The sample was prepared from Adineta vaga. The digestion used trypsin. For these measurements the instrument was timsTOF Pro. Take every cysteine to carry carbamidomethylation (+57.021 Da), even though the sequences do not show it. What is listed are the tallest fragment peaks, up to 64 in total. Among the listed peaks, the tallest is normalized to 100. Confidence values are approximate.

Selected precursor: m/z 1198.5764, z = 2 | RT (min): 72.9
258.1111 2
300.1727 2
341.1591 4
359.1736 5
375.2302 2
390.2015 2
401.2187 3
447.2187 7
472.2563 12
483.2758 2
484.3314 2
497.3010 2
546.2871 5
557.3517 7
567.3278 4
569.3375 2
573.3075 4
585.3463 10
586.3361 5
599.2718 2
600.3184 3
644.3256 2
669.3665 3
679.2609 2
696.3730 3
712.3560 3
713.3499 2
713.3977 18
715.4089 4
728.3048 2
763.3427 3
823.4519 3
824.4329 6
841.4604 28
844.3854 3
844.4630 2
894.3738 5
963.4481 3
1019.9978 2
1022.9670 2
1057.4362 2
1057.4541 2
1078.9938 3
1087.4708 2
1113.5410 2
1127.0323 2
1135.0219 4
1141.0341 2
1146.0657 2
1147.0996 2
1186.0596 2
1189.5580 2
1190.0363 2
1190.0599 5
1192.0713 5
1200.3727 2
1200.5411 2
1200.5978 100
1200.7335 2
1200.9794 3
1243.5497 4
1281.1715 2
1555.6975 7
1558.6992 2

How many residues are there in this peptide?
It has 21 residues.

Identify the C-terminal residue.
Residue: lysine (K).

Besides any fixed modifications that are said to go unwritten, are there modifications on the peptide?
No.

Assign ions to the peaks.
341.1591 b3-H2O, 359.1736 b3, 390.2015 y3, 401.2187 internal-TWL, 447.2187 y4, 472.2563 b4, 546.2871 y5, 567.3278 b5-H2O, 585.3463 b5, 696.3730 b6-NH3, 713.3977 b6, 763.3427 y7, 823.4519 b7-H2O, 824.4329 b7-NH3, 841.4604 b7, 894.3738 y8, 1057.4362 y9, 1189.5580 parent-H2O 2+, 1190.0599 parent-NH3 2+, 1243.5497 y11, 1555.6975 y14

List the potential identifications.
ATWLLQQPNTSVYMGCVGQDK
Match probability: 0.99

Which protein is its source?
Adenosine kinase (B2ZF68), residues 81 to 101 (not unique: other genes encoding it, 1).